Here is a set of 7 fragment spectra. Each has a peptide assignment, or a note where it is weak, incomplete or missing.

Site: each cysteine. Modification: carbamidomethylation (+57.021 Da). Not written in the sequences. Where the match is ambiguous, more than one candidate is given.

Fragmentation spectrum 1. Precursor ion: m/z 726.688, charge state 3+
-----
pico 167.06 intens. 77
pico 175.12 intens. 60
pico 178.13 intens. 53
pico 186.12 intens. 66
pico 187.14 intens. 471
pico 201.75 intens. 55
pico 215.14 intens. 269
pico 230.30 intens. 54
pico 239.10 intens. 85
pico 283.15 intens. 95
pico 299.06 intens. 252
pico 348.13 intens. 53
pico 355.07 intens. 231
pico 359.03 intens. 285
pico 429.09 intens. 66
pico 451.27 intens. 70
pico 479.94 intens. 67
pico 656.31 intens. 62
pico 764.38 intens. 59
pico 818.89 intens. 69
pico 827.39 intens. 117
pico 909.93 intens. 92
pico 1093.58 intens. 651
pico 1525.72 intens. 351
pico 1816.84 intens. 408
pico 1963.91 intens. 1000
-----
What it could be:
* TIFYQSTEN(deam)GSINRDLYR	leaning, 70%
* TIFYQSTEN(deam)GSINRDIYR	doubtful, 15%
Ion assignments (top candidate): 175.12 y1, 187.14 a2, 215.14 b2, 451.27 y3, 818.89 y14-NH3^2, 827.39 y14^2, 1093.58 y9, 1525.72 y13, 1816.84 y15, 1963.91 y16

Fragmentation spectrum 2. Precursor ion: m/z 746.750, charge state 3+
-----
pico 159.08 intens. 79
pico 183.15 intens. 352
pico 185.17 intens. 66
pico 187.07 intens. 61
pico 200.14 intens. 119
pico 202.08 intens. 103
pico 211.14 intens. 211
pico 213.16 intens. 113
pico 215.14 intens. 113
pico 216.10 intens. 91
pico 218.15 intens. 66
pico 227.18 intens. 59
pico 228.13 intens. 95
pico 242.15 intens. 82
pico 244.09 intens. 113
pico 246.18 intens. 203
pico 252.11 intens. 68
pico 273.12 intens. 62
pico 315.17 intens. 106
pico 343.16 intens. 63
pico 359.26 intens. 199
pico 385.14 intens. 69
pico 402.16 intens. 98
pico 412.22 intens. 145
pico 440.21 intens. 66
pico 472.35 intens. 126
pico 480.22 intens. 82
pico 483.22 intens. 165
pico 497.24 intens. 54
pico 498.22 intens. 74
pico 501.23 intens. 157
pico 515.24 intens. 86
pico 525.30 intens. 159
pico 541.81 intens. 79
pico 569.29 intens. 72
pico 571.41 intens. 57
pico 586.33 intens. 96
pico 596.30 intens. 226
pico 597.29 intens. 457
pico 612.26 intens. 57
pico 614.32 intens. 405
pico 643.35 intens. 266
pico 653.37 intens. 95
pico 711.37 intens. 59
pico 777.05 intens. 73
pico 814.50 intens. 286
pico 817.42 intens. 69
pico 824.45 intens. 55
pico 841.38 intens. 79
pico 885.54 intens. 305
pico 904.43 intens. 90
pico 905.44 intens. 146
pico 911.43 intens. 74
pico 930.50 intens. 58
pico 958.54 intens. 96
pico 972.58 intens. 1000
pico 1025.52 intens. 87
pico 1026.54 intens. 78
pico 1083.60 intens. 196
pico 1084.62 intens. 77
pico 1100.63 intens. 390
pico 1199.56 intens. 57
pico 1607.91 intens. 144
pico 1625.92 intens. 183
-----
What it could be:
* VGTTE(-h2o)LQISNLQSADQVLLVK	tentative, 40%
* VGT(-h2o)TELQISNLQSADQVLLVK	doubtful, 25%
* VGTT(-h2o)ELQISNLQSADQVLLVK	doubtful, 25%
Ion assignments (top candidate): 246.18 y2, 315.17 int. ISN, 343.16 int. DQV, 359.26 y3, 402.16 int. QSAD, 472.35 y4, 541.81 y10-H2O^2, 571.41 y5, 711.37 b7, 814.50 y7, 824.45 b8, 885.54 y8, 972.58 y9, 1025.52 b10, 1083.60 y10-NH3, 1100.63 y10

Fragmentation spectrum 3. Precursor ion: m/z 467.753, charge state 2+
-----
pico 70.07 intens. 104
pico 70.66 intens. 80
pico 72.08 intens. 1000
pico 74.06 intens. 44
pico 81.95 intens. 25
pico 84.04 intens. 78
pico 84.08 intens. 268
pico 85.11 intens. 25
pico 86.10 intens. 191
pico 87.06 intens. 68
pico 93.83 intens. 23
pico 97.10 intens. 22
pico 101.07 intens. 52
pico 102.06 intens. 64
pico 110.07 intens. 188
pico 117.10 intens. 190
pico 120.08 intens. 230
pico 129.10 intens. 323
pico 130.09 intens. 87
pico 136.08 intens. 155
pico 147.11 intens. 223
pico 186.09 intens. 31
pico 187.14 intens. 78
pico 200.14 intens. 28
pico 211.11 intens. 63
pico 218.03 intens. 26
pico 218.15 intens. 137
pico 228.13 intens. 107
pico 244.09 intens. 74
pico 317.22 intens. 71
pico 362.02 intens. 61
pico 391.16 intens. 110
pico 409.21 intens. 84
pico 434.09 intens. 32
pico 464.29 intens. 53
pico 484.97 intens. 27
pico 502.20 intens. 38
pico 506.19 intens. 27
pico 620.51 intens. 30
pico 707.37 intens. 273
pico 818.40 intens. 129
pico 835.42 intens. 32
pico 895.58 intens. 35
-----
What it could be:
* VQNEFVAK	confident, 99%
Ion assignments: 72.08 immonium V, 84.04 immonium E-H2O, 84.08 immonium K-NH3, 87.06 immonium N, 101.07 immonium Q, 102.06 immonium E, 120.08 immonium F, 129.10 y1-H2O, 130.09 y1-NH3, 147.11 y1, 200.14 a2, 211.11 b2-NH3, 218.15 y2, 228.13 b2, 244.09 int. NE, 317.22 y3, 391.16 int. NEF, 409.21 y7-H2O^2, 464.29 y4, 707.37 y6, 818.40 y7-NH3, 835.42 y7

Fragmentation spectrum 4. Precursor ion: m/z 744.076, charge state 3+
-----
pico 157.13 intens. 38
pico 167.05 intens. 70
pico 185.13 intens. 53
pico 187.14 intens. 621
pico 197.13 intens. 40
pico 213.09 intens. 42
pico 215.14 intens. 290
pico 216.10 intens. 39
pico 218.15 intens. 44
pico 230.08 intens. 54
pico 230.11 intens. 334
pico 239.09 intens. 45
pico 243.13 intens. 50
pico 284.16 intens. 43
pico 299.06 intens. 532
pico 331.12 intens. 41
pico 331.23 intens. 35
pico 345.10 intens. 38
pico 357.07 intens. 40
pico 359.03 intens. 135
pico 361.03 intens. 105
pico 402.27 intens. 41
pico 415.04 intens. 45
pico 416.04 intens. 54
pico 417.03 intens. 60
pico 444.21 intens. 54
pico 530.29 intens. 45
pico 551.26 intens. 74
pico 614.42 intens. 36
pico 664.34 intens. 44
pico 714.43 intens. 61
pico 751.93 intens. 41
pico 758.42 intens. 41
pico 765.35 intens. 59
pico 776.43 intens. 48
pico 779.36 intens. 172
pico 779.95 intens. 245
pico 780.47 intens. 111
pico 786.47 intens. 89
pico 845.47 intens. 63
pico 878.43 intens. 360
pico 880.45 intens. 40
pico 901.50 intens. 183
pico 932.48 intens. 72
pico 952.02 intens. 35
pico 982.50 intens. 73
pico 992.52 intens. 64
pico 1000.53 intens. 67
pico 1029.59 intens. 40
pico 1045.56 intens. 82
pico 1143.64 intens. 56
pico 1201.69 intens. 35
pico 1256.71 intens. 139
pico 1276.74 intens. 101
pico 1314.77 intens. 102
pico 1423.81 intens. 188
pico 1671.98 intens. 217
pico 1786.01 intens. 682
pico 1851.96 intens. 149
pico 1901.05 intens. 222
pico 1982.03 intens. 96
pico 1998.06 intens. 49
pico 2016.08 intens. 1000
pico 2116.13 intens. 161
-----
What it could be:
* ITNDPSVFVLNKN(deam)GDVLALAK at M+1	leaning, 80%
Ion assignments: 187.14 a2, 197.13 b2-H2O, 215.14 b2, 218.15 y2, 284.16 int. PSV, 331.12 int. TND, 331.23 y3, 402.27 y4, 444.21 b4, 530.29 int. PSVFV, 614.42 y6, 751.93 y14^2, 786.47 y8, 901.50 y9, 1029.59 y10, 1143.64 y11, 1786.01 y17, 1901.05 y18, 1998.06 y19-NH3, 2116.13 y20

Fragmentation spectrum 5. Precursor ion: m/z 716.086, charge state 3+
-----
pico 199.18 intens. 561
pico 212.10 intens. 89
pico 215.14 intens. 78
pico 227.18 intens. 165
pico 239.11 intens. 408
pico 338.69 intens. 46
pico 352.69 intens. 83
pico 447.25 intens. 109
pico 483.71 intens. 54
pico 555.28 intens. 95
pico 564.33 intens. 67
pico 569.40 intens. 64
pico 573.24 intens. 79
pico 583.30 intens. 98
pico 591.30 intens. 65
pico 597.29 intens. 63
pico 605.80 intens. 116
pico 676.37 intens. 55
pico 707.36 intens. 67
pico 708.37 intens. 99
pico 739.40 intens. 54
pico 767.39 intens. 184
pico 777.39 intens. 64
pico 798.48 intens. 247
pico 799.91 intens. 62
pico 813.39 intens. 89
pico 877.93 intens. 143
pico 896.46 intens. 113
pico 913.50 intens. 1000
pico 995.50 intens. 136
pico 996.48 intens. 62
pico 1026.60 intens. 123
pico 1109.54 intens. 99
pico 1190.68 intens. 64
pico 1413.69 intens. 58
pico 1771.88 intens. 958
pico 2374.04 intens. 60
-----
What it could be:
* IIIIIGVLSLFTVGNMNAQK at M+2	doubtful, 20%
* IIIIIGVLSLFTVGN(deam)MNAQK at M+1	doubtful, 10%
Ion assignments (top candidate): 199.18 a2, 227.18 b2, 555.28 y10^2, 591.30 y5, 1109.54 y10

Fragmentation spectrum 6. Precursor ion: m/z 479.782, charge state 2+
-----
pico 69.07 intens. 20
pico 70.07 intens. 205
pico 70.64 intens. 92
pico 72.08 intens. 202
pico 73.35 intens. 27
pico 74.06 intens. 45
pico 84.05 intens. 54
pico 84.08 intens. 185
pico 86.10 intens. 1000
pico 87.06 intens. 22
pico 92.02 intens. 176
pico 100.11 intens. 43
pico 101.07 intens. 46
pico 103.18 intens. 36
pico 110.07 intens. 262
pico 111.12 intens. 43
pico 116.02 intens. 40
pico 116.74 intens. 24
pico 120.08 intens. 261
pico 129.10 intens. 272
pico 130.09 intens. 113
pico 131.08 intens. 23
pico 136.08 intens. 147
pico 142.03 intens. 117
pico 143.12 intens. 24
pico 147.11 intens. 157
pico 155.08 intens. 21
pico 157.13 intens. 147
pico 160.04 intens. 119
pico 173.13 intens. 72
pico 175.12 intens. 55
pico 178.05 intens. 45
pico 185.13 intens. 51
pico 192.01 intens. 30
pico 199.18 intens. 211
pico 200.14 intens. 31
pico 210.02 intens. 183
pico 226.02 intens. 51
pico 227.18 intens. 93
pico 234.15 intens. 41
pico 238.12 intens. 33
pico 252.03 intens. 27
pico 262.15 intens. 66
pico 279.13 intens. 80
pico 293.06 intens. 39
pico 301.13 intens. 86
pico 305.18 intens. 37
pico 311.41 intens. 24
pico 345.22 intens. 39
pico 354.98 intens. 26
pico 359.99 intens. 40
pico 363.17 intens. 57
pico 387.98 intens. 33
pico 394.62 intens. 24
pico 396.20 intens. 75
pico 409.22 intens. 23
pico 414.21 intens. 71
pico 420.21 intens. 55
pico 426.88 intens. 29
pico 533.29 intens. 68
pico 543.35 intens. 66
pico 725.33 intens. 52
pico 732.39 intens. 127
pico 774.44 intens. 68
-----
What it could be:
* LIAQLN(deam)ASK	fairly confident, 90%
Ion assignments: 84.05 immonium Q-NH3, 84.08 immonium K-NH3, 86.10 immonium L/I, 101.07 immonium Q, 129.10 y1-H2O, 130.09 y1-NH3, 147.11 y1, 199.18 a2, 227.18 b2, 234.15 y2, 305.18 y3, 420.21 y4, 533.29 y5, 732.39 y7

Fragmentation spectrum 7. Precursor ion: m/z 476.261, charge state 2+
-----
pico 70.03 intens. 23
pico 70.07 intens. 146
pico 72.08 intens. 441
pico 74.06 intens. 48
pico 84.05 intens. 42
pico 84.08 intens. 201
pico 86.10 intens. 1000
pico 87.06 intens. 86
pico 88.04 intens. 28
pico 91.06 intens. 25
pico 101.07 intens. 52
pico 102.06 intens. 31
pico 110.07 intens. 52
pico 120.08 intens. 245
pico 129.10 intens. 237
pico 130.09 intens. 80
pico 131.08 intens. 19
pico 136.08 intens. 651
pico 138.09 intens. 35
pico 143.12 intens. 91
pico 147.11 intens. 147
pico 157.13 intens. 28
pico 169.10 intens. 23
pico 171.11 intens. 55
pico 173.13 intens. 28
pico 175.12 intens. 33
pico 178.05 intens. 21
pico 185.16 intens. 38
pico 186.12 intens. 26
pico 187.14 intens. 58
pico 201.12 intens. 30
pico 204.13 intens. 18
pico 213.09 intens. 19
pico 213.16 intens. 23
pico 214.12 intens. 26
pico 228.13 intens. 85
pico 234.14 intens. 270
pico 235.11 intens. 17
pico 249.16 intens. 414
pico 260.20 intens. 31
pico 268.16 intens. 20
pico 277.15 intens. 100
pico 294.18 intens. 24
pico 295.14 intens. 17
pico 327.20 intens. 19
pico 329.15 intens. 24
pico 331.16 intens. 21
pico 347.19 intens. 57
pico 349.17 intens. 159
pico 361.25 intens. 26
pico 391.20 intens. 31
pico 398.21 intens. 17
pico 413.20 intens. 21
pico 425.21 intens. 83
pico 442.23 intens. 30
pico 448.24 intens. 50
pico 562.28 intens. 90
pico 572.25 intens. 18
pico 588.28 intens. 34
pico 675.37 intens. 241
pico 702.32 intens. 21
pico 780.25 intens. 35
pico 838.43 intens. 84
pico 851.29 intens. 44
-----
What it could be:
* LYLNVN(deam)SK	confident, 99%
Ion assignments: 72.08 immonium V, 84.08 immonium K-NH3, 86.10 immonium L/I, 87.06 immonium N, 129.10 y1-H2O, 130.09 y1-NH3, 136.08 immonium Y, 147.11 y1, 186.12 int. NV-CO, 214.12 int. NV, 228.13 int. LN, 234.14 y2, 249.16 a2, 277.15 b2, 327.20 int. LNV, 329.15 int. NVN(deam), 331.16 y3-H2O, 349.17 y3, 391.20 int. YLN, 442.23 int. LNVN(deam), 448.24 y4, 562.28 y5, 675.37 y6, 838.43 y7

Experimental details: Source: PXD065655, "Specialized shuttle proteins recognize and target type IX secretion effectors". The sample was taken from Flavobacterium johnsoniae. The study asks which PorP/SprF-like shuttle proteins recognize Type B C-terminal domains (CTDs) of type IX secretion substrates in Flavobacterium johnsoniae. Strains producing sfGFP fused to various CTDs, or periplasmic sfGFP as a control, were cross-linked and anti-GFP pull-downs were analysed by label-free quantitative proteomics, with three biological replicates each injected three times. The digest was prepared with trypsin. Spectra from Q Exactive Plus. Note that fragments of known charge are reported as if singly charged.